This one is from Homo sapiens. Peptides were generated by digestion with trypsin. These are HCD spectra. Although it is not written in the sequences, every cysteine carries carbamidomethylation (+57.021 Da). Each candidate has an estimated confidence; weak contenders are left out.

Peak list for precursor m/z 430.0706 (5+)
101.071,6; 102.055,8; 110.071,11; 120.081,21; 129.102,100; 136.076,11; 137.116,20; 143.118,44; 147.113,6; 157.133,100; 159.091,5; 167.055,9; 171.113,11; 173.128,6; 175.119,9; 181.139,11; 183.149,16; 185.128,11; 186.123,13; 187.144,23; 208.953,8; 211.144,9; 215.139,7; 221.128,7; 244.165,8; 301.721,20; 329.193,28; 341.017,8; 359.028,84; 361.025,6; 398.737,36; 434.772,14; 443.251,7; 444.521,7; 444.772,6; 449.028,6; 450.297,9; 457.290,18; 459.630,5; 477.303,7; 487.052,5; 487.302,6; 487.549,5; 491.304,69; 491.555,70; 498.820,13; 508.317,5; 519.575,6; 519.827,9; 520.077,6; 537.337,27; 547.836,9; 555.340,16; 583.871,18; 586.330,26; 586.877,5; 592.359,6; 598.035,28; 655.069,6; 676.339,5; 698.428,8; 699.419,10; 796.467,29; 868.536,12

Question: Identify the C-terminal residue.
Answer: Arginine, symbol R.

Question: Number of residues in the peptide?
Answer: Residue count: 20.

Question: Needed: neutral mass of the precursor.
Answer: 2145.317 Da, the result of (m/z minus 1.00728) times 5.

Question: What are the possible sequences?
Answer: AIGLKLRGKDIGKPIEKGPR (99%)

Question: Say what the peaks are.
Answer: 157.133 (a2); 398.737 (y7²⁺); 796.467 (y7); 329.193 (y3); 598.035 (y16³⁺); 537.337 (parent⁴⁺); 586.330 (y5); 457.290 (y4); 555.340 (y15³⁺); 185.128 (b2); 699.419 (y6); 175.119 (y1); 547.836 (y10²⁺); 102.055 (imm. E)

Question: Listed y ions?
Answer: y1, y3, y4, y5, y6, y7, y10, y15 and y16.

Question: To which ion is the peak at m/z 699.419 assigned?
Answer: The ion observed at m/z 699.419 is y6. It represents the last 6 residues (IEKGPR), charge 1+.

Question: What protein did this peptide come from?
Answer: Endothelial differentiation-related factor 1 (EDF1, O60869), residues 127 to 146.

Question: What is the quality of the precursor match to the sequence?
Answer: With a calculated m/z of 430.0695, the error comes to +2.6 ppm.